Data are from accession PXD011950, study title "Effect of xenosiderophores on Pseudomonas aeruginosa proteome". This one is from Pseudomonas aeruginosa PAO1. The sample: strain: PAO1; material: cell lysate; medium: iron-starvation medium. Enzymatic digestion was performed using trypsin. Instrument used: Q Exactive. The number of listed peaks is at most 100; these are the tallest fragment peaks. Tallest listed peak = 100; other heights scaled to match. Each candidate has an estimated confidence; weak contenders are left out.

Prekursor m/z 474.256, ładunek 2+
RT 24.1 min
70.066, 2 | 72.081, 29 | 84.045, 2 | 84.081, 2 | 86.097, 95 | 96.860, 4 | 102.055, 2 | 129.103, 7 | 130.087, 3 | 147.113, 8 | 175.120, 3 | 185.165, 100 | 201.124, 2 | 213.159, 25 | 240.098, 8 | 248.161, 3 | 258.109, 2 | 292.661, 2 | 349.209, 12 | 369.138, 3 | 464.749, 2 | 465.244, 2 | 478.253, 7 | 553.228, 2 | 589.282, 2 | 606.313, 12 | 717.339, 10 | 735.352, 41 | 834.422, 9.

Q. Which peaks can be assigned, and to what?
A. a2 = 185.165 | imm(L/I) = 86.097 | y6 = 735.352 | imm(V) = 72.081 | b2 = 213.159 | y5 = 606.313 | y3 = 349.209 | y6-H2O = 717.339 | y7 = 834.422 | int(EQ-H2O) = 240.098 | y1 = 147.113 | y4 = 478.253 | y1-H2O = 129.103 | y2 = 248.161 | y1-NH3 = 130.087 | imm(K-NH3) = 84.081 | y5-NH3 = 589.282 | int(EQ) = 258.109 | imm(E) = 102.055 | imm(E-H2O) = 84.045

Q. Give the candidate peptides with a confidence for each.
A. LVEQETTK (firm, 99%)